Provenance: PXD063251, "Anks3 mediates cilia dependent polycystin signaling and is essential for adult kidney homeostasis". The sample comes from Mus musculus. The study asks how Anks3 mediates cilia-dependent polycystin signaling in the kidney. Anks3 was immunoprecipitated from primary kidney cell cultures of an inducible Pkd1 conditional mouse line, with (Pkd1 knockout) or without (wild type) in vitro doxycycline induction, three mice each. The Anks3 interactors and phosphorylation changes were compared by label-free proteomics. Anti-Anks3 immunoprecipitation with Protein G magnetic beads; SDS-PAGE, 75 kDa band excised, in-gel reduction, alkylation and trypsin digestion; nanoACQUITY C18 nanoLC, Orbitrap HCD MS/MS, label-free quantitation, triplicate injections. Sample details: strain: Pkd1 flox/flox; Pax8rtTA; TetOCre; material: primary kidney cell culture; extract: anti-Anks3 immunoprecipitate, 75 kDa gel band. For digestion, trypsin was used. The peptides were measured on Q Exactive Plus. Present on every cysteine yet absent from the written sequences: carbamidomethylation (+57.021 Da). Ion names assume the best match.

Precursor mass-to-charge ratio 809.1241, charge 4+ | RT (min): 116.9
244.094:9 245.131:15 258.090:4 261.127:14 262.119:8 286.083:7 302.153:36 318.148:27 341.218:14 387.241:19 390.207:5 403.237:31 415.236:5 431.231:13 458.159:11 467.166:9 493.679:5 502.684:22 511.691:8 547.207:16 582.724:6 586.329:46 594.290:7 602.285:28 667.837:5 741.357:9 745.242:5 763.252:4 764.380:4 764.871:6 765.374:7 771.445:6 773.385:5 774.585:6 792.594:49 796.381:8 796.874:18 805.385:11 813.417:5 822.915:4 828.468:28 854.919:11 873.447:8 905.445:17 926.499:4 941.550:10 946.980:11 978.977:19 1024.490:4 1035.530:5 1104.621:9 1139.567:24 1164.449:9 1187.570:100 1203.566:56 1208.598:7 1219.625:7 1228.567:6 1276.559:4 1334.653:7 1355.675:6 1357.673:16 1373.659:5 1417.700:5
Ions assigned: 390.207 y3, 586.329 y5, 771.445 y7, 828.468 y8, 941.550 y9, 1104.621 y10, 1334.653 y12, 667.837 y12²⁺, 741.357 y13²⁺, 805.385 y14²⁺, 854.919 y15²⁺, 905.445 y16²⁺, 978.977 y17²⁺, 1035.530 y18²⁺, 763.252 b6, 1164.449 b11, 1417.700 y13-CH4SO, 773.385 y14-CH4SO²⁺, 796.381 y14-H2O²⁺, 796.874 y14-NH3²⁺, 822.915 y15-CH4SO²⁺, 873.447 y16-CH4SO²⁺, 946.980 y17-CH4SO²⁺, 286.083 b2-H2O, 745.242 b6-H2O, 403.237 int. AAIF
Putative peptide: E(+14.02)CSQDESTAAAIFTVQM(+15.99)DDYLGGKPVQSR
Certainty: 0.55
Other contenders: ECSQD(+14.02)ESTAAAIFTVQM(+15.99)DDYLGGKPVQSR [0.20]; ECSQDE(+14.02)STAAAIFTVQM(+15.99)DDYLGGKPVQSR [0.15]
The peaks do not settle the modification site.
From protein: Scinderin (Scin, Q60604)
Organism: Mus musculus